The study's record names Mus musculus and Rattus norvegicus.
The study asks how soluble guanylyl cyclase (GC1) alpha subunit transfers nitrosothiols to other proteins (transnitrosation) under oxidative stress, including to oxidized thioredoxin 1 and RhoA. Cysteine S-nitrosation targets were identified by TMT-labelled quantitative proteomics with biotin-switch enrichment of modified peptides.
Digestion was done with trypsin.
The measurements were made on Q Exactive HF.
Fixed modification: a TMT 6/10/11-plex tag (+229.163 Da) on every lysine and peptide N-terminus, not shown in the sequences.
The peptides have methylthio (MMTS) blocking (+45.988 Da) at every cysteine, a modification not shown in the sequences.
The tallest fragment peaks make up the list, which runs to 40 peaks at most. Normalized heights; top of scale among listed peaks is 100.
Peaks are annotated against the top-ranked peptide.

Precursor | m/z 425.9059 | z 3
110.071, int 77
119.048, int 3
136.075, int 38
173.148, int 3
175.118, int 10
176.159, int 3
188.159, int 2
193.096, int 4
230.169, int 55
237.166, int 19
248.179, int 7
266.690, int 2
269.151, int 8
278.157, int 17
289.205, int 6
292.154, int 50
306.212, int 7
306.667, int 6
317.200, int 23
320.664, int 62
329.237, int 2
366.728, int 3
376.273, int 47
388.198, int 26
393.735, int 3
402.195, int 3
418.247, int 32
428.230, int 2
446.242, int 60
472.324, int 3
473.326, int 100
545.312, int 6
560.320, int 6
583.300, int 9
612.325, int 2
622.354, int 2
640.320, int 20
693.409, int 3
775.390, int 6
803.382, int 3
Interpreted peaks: 473.326 [y2], 110.071 [immonium H], 320.664 [b4^2], 446.242 [b2], 230.169 [tag ion], 292.154 [b3^2], 376.273 [y1], 136.075 [immonium Y], 418.247 [a2], 317.200 [b1], 640.320 [b4], 237.166 [y2^2], 583.300 [b3], 289.205 [a1], 775.390 [a5], 402.195 [b5^2], 693.409 [y4], 803.382 [b5], 612.325 [a4], 428.230 [b2-18]
Best match: SEHGYPK
ID confidence: very high, 99%
PTMs: only the fixed ones | Monoisotopic mass: 1274.7025 Da | Precursor error: -5.2 ppm | Intensity explained: 83% | Bonds covered: 6 of 6 | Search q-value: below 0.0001 | Organism: Rattus norvegicus | Order not fixed by the main ion series: none